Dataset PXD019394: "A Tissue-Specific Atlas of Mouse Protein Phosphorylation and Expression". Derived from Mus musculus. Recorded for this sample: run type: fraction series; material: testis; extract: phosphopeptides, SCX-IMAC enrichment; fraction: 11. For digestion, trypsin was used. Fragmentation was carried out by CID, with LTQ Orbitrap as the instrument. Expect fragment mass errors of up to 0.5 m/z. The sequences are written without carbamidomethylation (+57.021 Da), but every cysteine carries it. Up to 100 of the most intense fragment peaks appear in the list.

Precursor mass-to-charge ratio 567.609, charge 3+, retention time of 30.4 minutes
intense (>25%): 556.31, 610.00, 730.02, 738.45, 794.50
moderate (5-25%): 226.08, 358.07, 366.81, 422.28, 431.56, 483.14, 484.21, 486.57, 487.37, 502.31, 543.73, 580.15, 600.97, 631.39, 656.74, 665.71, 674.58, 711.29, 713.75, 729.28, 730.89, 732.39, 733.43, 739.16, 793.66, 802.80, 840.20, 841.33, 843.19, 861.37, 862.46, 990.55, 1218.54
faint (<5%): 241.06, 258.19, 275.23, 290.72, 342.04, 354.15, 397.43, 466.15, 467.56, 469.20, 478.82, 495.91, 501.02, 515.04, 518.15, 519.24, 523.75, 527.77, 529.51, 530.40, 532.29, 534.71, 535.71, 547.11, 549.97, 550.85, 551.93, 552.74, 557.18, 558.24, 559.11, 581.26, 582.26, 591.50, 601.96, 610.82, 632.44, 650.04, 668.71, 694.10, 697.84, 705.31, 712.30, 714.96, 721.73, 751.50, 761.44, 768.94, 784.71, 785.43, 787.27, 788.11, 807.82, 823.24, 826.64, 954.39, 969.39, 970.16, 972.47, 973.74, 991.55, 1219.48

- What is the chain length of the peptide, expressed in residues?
  The peptide is 14 residues long.

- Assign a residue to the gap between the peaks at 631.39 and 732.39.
  The spacing of 101.00 matches threonine (T), whose residue mass is 101.05.

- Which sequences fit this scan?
  PQQEPMEETENLKK (confidence 99%)

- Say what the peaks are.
  y2 +KK = 275.23, y4 +NL = 502.31, y5 +E = 631.39, y6 +T = 732.39, y6++ = 366.81, y7 +E = 861.37, y8 +E = 990.55, y10 +PM = 1218.54, y10++ = 610.00, y11++ +E = 674.58, y12++ +Q = 738.45, y13++ +Q = 802.80, b2 +PQ = 226.08, b3 +Q = 354.15, b4 +E = 483.14, b5 +P = 580.15, b6 +M = 711.29, b7 +E = 840.20, b8 +E = 969.39, y7-H2O++ = 422.28, y10-H2O++ = 600.97, y12-H2O++ = 729.28, b4-NH3 = 466.15, b4 13C = 484.21, b5 13C = 581.26, y5 13C = 632.44, b6 13C = 712.30, b7 13C = 841.33, y7 13C = 862.46, y8 13C = 991.55, y10 13C = 1219.48

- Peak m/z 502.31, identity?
  The peak at m/z 502.31 belongs to y4, i.e. the last 4 residues (NLKK), charge 1+.

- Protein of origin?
  Pericentriolar material 1 protein (Pcm1, Q9R0L6), residues 265 to 278.

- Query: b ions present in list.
  b2, b3, b4, b5, b6, b7 and b8.